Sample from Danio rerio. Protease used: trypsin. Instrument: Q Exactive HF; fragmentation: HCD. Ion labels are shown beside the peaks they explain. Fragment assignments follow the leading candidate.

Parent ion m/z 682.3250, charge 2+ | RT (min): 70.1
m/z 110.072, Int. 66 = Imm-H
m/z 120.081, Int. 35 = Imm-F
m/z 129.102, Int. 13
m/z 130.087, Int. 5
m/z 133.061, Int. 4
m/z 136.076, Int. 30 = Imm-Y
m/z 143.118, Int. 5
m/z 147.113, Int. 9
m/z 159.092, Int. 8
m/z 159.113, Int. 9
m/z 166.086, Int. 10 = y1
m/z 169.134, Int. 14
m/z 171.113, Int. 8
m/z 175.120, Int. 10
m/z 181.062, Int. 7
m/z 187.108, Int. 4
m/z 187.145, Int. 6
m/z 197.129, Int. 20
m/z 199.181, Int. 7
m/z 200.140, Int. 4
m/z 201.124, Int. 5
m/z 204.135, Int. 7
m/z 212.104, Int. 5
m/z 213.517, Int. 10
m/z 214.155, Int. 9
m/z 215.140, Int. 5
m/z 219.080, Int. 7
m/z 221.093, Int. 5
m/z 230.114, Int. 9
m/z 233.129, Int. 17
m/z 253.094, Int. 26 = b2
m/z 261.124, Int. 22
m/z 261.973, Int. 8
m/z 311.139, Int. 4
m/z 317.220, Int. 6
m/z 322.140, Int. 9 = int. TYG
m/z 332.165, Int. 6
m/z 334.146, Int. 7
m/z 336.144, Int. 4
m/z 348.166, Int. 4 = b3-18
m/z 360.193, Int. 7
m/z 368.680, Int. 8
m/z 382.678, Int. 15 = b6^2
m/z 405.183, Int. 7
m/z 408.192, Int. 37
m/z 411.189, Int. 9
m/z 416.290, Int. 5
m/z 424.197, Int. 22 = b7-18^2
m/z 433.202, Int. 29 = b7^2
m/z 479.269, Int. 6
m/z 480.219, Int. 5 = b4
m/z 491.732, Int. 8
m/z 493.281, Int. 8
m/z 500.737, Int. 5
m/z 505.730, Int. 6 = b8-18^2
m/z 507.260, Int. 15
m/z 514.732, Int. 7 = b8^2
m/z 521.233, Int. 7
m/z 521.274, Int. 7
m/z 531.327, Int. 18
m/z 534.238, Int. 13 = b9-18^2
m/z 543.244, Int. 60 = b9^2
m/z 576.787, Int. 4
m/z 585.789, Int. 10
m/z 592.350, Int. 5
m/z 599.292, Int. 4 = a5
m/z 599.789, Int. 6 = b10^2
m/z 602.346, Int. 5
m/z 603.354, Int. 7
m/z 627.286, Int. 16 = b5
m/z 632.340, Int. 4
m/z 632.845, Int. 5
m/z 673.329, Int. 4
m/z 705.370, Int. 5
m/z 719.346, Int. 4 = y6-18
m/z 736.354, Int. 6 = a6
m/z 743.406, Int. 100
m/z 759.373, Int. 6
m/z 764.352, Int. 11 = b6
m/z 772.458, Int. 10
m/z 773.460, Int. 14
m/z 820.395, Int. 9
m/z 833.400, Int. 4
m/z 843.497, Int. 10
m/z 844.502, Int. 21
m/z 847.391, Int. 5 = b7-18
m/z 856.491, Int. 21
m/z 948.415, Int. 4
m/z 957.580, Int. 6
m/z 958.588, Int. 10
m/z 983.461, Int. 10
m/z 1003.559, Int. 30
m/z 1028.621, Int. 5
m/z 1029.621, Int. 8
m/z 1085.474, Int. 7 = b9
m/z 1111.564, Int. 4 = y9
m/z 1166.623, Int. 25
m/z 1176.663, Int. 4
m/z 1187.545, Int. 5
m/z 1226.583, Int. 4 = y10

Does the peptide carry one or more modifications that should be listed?
No modifications to list.

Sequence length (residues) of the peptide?
Length: 11 residues.

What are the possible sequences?
HDLNFHTYGLF
Confidence in the match: 0.99

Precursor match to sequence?
The computed m/z is 682.3251; the error is therefore -0.2 ppm.

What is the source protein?
Sucrase-isomaltase, intestinal (si, A0AC58HWA7), residues 1102 to 1112.

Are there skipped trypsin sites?
No missed cleavages.

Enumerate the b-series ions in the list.
b2, b4, b5, b6, b7, b8, b9 and b10.